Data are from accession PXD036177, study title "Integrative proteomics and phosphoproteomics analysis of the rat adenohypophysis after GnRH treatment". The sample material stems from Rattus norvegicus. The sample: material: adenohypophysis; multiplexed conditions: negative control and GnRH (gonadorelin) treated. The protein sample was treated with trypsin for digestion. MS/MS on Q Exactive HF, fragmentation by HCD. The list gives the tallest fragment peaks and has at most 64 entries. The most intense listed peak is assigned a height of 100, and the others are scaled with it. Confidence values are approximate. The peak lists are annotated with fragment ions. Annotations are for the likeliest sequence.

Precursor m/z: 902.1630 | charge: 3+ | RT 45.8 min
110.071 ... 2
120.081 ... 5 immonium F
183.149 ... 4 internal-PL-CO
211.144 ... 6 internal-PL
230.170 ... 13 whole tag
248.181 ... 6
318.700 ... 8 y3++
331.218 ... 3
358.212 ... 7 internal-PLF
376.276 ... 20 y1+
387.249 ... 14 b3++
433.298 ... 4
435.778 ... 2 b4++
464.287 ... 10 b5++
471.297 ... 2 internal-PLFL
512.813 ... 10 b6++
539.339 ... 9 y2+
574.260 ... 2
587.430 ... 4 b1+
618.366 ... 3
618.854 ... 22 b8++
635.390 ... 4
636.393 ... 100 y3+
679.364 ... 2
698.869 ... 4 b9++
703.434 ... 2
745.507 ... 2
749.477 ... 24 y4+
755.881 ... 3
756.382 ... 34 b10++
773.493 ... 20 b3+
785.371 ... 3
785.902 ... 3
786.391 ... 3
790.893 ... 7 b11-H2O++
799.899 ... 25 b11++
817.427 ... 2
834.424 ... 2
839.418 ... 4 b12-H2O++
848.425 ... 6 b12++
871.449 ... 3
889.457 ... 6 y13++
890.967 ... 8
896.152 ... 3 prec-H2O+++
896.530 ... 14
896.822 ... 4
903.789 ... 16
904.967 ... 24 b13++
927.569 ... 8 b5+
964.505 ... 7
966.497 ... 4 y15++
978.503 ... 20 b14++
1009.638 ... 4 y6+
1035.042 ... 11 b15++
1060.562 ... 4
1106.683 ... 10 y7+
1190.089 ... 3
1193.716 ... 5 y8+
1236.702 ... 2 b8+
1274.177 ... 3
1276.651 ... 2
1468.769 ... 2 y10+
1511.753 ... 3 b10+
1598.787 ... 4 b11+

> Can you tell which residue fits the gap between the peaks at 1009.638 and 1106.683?
The gap amounts to 97.045; the matching residue is proline (P) at residue mass 97.053.

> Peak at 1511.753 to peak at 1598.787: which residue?
Here the gap is 87.034, a match for serine (S) with its residue mass of 87.032.

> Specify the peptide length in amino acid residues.
Length: 18 residues.

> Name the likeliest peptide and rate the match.
(+229.16)-K(+229.16)GEPGPPDC(+57.02)DSPLFLPYK(+229.16)
Probability: 0.99